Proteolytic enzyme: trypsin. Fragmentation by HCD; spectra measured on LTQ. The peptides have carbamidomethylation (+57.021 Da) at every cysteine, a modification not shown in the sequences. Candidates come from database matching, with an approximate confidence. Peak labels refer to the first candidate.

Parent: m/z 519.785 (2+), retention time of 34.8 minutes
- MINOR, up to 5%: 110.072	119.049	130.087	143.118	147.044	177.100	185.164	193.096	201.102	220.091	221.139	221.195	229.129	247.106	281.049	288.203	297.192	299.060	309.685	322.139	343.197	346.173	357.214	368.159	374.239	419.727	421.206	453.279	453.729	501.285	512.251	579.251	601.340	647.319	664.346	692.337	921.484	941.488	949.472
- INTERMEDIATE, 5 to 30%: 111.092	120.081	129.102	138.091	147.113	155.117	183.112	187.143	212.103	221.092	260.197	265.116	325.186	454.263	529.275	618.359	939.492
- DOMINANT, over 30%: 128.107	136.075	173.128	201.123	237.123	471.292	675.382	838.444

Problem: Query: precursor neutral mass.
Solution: The m/z less the proton mass (1.00728), all multiplied by 2, is 1037.555 Da.

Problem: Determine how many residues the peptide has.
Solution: It has 9 residues.

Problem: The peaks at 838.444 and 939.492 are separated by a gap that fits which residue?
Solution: Delta = 101.048; match: threonine (T) (residue mass 101.048).

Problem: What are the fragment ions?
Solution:
ion	m/z
y1	147.11
y2	260.20
y3	374.24
y4	471.29
y5	618.36
y5 2+	309.69
y6	675.38
y7	838.44
y7 2+	419.73
y8	939.49
b2	201.12
b4	421.21
y1-H2O	129.10
y1-NH3	130.09
y3-NH3	357.21
y4-H2O	453.28
y4-NH3	454.26
y8-H2O	921.48
b2-H2O	183.11
b3-H2O	346.17
b6-H2O	647.32
a2	173.13
int YG-CO	193.10
int PN	212.10
int YG	221.09
int TY-CO	237.12
int TY-H2O	247.11
int TY	265.12
int TYG	322.14
int PNL	325.19
int YGF	368.16
Imm-F	120.08
Imm-Y	136.08

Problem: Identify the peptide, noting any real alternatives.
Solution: VTYGFPNLK [confident]

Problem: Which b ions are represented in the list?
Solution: b2 and b4.

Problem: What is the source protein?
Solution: Large ribosomal subunit protein uL30y (RPL7B, P60040), residues 134 to 142.

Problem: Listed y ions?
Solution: y1, y2, y3, y4, y5, y6, y7 and y8.